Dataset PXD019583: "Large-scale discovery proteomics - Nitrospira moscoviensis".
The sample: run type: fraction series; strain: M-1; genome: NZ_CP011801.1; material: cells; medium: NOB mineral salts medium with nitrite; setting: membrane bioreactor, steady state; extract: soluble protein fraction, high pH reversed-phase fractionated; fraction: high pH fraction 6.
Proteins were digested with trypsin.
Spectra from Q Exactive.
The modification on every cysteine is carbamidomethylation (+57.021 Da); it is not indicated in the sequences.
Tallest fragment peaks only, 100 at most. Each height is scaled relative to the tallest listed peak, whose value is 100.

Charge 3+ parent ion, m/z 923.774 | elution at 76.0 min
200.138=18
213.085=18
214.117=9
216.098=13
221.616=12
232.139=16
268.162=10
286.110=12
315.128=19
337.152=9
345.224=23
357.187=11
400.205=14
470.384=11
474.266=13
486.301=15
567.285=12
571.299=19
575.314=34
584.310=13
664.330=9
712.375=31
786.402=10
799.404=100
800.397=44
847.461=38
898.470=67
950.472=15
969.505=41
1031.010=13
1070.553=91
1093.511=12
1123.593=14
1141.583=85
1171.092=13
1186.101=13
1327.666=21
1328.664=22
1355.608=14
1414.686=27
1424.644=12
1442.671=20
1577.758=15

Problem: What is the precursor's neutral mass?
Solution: The expression (m/z − 1.00728) × 3 evaluates to 2768.300 Da.

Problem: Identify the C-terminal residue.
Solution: Arginine, R.

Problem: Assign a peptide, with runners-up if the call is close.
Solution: AKGNNVTDFSGTYSWATAVSHTELGR 99%

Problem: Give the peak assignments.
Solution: 232.139 y2 | 345.224 y3 | 474.266 y4 | 575.314 y5 | 712.375 y6 | 799.404 y7 | 400.205 y7(2+) | 898.470 y8 | 969.505 y9 | 1070.553 y10 | 1141.583 y11 | 571.299 y11(2+) | 1327.666 y12 | 664.330 y12(2+) | 1414.686 y13 | 1577.758 y14 | 1093.511 y20(2+) | 200.138 b2 | 584.310 b6 | 800.397 b8 | 1355.608 b13 | 1442.671 b14 | 1123.593 y11-H2O | 567.285 b6-NH3 | 1424.644 b14-H2O | 214.117 internal NV | 286.110 internal GNN | 1328.664 y12 13C

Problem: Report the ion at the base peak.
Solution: The ion at m/z 799.404 is y7, corresponding to the last 7 residues (SHTELGR), charge 1+.

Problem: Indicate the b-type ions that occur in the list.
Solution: b2, b6, b8, b13 and b14.